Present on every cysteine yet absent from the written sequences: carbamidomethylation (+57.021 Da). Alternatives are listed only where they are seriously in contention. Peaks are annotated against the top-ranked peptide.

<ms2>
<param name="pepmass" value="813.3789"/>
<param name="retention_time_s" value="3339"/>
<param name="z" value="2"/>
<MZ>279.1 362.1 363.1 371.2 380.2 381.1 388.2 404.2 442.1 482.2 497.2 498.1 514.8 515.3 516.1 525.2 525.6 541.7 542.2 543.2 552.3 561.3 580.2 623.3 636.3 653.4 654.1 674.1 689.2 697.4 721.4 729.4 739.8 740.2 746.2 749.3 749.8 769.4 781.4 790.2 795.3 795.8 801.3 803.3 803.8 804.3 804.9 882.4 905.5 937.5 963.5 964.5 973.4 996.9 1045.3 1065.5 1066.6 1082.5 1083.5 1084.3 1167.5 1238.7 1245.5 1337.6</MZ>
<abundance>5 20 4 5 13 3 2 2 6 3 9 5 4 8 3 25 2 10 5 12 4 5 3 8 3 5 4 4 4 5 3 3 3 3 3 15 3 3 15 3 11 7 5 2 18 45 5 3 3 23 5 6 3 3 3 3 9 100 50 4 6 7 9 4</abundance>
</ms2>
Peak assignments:
ion	m/z
y4	552.3
y5	653.4
y6	781.4
y8	937.5
y9	1066.6
y10	1167.5
y11	1238.7
y13^2	749.3
b3	388.2
b6	689.2
b9	973.4
y5-NH3	636.3
b3-NH3	371.2
b4-NH3	442.1
b5-H2O	542.2
b5-NH3	543.2
precursor-H2O^2	804.3
Peptide: QCVATEGVQTDYVR 99%
PTMs: only the fixed ones; Share of listed intensity explained: 29%; Backbone bonds with an ion: 8 of 13; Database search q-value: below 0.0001; Order taken from the database: C2-V3, G7-V8, D11-R14

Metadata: Material from Prymnesium parvum was analysed. Enzyme used for proteolysis: trypsin. The instrument was Orbitrap Fusion, and the fragmentation method was CID. MS2 resolution: low (0.5 m/z tolerance).